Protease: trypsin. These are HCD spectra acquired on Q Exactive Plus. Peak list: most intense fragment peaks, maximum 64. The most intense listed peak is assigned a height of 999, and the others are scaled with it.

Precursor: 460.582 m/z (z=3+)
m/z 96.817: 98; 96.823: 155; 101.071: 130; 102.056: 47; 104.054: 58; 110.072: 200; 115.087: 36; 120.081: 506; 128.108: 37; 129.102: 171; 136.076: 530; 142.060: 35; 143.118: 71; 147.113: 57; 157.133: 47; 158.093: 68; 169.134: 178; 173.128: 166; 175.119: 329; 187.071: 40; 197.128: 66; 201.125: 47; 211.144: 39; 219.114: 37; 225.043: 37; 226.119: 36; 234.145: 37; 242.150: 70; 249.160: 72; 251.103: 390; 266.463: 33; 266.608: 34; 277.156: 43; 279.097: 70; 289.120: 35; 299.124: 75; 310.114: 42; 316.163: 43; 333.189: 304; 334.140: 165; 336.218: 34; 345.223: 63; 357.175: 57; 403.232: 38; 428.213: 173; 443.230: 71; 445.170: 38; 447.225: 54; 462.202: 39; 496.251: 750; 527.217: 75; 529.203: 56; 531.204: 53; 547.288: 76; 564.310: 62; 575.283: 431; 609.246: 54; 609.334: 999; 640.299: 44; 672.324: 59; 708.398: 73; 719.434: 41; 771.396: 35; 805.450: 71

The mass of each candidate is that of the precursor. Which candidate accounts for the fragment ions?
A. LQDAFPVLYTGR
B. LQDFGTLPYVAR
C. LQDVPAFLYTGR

A

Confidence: firm, 99%
Fragment annotation: {"175.12": "y1", "333.19": "y3", "496.25": "y4", "609.33": "y5", "708.40": "y6", "805.45": "y7", "403.23": "y7^2", "242.15": "b2", "357.18": "b3", "428.21": "b4", "575.28": "b5", "672.32": "b6", "771.40": "b7", "158.09": "y1-NH3", "316.16": "y3-NH3", "547.29": "a5", "169.13": "int(PV-CO)", "187.07": "int(DA)", "197.13": "int(PV)", "219.11": "int(AF)", "249.16": "int(LY-CO)", "277.16": "int(LY)", "334.14": "int(DAF)", "101.07": "Imm-Q", "120.08": "Imm-F", "136.08": "Imm-Y"}